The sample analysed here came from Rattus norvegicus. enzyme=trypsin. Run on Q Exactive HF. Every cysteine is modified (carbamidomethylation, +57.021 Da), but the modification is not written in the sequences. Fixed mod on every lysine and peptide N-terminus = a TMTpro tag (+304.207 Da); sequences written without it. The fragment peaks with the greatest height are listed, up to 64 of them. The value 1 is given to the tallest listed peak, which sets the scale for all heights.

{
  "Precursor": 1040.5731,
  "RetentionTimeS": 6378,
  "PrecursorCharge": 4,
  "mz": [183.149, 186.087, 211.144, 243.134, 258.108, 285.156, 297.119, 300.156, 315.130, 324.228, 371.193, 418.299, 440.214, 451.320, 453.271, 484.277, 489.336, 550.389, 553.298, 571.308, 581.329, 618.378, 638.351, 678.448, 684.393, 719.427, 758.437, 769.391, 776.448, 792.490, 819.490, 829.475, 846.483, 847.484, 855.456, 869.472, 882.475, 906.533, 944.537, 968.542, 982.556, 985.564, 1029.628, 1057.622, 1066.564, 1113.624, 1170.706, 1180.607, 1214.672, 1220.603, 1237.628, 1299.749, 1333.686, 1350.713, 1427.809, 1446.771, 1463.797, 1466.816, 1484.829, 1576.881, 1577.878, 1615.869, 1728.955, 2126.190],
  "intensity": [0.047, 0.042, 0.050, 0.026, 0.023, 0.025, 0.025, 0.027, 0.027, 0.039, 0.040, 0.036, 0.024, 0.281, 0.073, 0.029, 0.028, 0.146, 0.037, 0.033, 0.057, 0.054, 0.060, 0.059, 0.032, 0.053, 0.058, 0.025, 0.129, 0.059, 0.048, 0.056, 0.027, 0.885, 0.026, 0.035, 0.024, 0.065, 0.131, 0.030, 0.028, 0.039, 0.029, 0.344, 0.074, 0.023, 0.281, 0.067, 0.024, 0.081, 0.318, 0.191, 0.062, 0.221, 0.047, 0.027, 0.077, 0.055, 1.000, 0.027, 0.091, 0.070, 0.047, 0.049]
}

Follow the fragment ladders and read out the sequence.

A precursor at m/z 1040.5731 with charge 4+ means a neutral mass of 4158.263 Da.

The y series is read from the C-terminus and starts from water plus a proton (19.018):
y1 451.320: +432.302 = K(+304.21)
y2 550.389: +99.069 = V
y3 678.448: +128.059 = Q
y4 792.490: +114.042 = N
y5 906.533: +114.043 = N
y6 1066.564: +160.031 = C(+57.02)
y7 1180.607: +114.043 = N
y8 1237.628: +57.021 = G
y9 1350.713: +113.085 = L/I
y10 1463.797: +113.084 = L/I
y11 1576.881: +113.084 = L/I
Interval from the last y ion to the full peptide (MH+): 2582.39 = residues left unassigned

b ions: N-terminus first, starting mass one proton (1.007):
b1 418.299: +417.292 = L/I with the terminal +304.21
b2 489.336: +71.037 = A
b3 618.378: +129.042 = E
b4 719.427: +101.049 = T
b5 776.448: +57.021 = G
b6 847.484: +71.036 = A
b7 944.537: +97.053 = P
b8 1057.622: +113.085 = L/I
b9 1170.706: +113.084 = L/I
b10 1299.749: +129.043 = E
b11 1427.809: +128.060 = Q
b12 1484.829: +57.020 = G
b13 1615.869: +131.040 = M
b14 1728.955: +113.086 = L/I
b ion 2126.190: +397.235 = residues left unassigned

The complement of y 1576.881 lies 457.21 from b 2126.190: residues left unassigned

So far the sequence reads LAETGAPLLEQGML[397.235][457.21]LLLGNCNNQVK, with masses in place of the unread parts. L = Leu or Ile.

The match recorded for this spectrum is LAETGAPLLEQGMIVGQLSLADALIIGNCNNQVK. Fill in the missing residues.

397.235: VGQL, 397.233 by calculation
457.21: SLADA, 457.217 by calculation
Calculated mass 4158.268 Da; observed 4158.263 Da.

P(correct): 99%
Interpreted peaks:
* 1484.83 = b12
* 847.48 = b6
* 1057.62 = b8
* 1237.63 = y8
* 1170.71 = b9
* 451.32 = y1
* 1350.71 = y9
* 1299.75 = b10
* 550.39 = y2
* 944.54 = b7
* 776.45 = b5
* 1220.60 = y8-NH3
* 1463.80 = y10
* 1066.56 = y6
* 453.27 = internal-PLLE
* 1615.87 = b13
* 1180.61 = y7
* 906.53 = y5
* 1333.69 = y9-NH3
* 638.35 = internal-PLLEQG
* 678.45 = y3
* 792.49 = y4
* 758.44 = b5-H2O
* 581.33 = internal-PLLEQ
* 829.48 = b6-H2O
* 1466.82 = b12-H2O
* 618.38 = b3
* 719.43 = b4
* 211.14 = internal-PL
* 2126.19 = b18
* 819.49 = a6
* 183.15 = internal-PL-CO
* 1728.96 = b14
* 1427.81 = b11
* 186.09 = internal-QG
* 371.19 = internal-LEQ
* 324.23 = internal-PLL
* 418.30 = b1
* 1029.63 = a8
* 484.28 = internal-LLEQ
* 489.34 = b2
* 300.16 = internal-LAD
* 315.13 = internal-EQG
* 1576.88 = y11
* 1446.77 = y10-NH3
* 243.13 = internal-LE
* 297.12 = internal-EQG-H2O
* 285.16 = internal-VGQ
* 258.11 = internal-EQ